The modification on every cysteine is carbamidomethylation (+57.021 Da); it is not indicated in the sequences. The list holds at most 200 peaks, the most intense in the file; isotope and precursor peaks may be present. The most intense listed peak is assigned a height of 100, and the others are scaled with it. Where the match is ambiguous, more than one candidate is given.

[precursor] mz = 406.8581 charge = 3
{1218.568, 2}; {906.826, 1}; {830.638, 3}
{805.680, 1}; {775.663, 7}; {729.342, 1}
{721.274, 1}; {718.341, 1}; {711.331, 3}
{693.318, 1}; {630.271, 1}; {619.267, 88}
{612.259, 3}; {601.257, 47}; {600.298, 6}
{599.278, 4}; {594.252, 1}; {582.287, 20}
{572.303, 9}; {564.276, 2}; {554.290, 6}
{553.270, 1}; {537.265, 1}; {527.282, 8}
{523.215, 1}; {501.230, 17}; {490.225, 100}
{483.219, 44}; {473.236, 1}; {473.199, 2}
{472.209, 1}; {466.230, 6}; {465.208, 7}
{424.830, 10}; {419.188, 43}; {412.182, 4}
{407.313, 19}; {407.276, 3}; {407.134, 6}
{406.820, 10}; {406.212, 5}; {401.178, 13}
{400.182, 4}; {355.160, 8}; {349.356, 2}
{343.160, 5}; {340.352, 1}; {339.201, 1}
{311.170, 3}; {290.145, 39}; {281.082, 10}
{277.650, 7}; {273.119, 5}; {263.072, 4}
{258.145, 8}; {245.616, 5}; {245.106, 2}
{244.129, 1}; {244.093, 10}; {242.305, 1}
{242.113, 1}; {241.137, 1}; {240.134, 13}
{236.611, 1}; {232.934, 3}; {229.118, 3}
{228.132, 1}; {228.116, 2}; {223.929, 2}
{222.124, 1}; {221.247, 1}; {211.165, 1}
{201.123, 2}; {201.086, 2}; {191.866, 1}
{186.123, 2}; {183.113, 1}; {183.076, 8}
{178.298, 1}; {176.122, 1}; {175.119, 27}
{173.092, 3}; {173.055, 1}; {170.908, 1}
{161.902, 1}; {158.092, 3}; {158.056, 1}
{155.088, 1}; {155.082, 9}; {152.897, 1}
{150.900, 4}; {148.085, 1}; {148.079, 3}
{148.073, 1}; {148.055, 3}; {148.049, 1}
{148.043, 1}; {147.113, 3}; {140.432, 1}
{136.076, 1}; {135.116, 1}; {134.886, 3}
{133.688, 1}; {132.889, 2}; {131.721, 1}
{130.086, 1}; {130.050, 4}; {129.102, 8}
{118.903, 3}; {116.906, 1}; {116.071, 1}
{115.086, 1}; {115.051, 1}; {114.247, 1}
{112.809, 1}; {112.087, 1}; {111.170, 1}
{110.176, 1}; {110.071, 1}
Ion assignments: 175.119 [y1]; 290.145 [y2]; 419.188 [y3]; 490.225 [y4]; 245.616 [y4^2+]; 619.267 [y5]; 343.160 [b4]; 600.298 [b6]; 729.342 [b7]; 465.208 [b9^2+]; 158.092 [y1-NH3]; 273.119 [y2-NH3]; 473.199 [y4-NH3]; 236.611 [y4-H2O^2+]; 601.257 [y5-H2O]; 582.287 [b6-H2O]; 711.331 [b7-H2O]; 572.303 [a6]; 401.178 [parent-NH3^3+]; 173.092 [internal EA-CO]; 183.076 [internal EA-H2O]; 201.086 [internal EA]; 240.134 [internal EK-H2O]; 258.145 [internal EK]; 112.087 [imm. R-NH3]; 176.122 [y1 13C]; 241.137 [internal EK-H2O 13C]
Rank 1: ASSPEKEAEDR
ID confidence: fair, 65%
Could also be: ASSPEKAEEDR, speculative, 10%
Observed mass: 1217.552 Da

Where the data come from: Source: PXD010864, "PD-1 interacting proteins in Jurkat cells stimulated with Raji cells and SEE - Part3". In terms of species, the sample is from Homo sapiens. Experimental condition: strain: Jurkat T cells with Raji B cells; material: cell lysate; extract: Strep-Tactin affinity purification of PD-1 complexes. The protein sample was treated with trypsin for digestion. The measurements were made on Orbitrap Fusion Lumos. Processing: isotope clusters collapsed and converted to charge 1; other peaks left as measured.